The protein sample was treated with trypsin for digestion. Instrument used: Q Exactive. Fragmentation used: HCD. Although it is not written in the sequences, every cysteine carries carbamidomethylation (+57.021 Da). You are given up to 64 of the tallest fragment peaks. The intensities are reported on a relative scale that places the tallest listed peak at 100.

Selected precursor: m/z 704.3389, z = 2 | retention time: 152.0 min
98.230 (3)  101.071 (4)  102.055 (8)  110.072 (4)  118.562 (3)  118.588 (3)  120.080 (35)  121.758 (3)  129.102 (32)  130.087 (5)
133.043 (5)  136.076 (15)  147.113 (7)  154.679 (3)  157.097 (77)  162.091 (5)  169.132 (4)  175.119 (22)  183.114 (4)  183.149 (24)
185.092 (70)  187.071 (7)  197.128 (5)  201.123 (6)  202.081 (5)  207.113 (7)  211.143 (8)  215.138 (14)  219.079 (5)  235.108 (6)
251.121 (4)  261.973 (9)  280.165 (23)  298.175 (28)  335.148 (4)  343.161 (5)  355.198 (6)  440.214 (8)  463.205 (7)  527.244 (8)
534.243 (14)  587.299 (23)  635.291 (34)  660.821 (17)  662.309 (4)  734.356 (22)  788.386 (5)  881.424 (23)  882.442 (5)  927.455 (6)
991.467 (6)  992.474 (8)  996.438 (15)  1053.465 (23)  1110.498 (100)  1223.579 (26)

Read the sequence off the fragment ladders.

The precursor has m/z 704.3389 and charge 2+, which gives a neutral mass of 1406.663 Da.

Series: y; read from: C-terminus; start: water plus a proton (19.018):
y1 175.119: +156.101 = R
y2 335.148: +160.029 = C(+57.02)
y3 463.205: +128.057 = Q
y4 534.243: +71.038 = A
y5 635.291: +101.048 = T
y6 734.356: +99.065 = V
y7 881.424: +147.068 = F
y9 1053.465: +172.041 = possibly D + G (order not shown)
y10 1110.498: +57.033 = G
y11 1223.579: +113.081 = L/I
Going from the last y ion to the whole peptide (MH+): 184.09 = possibly P + S (order not shown)

b series from the N-terminal end, starting value H+ (1.007):
b2 185.092: +184.085 = possibly P + S (order not shown)
b3 298.175: +113.083 = L/I
b4 355.198: +57.023 = G
b6 527.244: +172.046 = possibly D + G (order not shown)

Combined: [184.085 Da]LG[172.046 Da]FVTAQCR. These steps give only the mass of each gap. Mass does not tell L from I, so L stands for either.

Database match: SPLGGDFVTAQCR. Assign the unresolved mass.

The gap of 184.085 is SP, calculated 184.085.
The gap of 172.046 is GD, calculated 172.048.
Peptide mass: 1406.661 Da (calculated).

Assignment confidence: near certain, 99%
Peak labels:
101.071 Q immonium
120.080 F immonium
133.043 C(cam) immonium
157.097 a2
175.119 y1
183.114 internal VT-H2O
183.149 internal PL-CO
185.092 b2
201.123 internal VT
211.143 internal PL
280.165 b3-H2O
298.175 b3
335.148 y2
343.161 internal LGGD
355.198 b4
440.214 internal PLGGD
463.205 y3
527.244 b6
534.243 y4
635.291 y5
660.821 y12(2+)
734.356 y6
881.424 y7
927.455 b10-H2O
1053.465 y9
1110.498 y10
1223.579 y11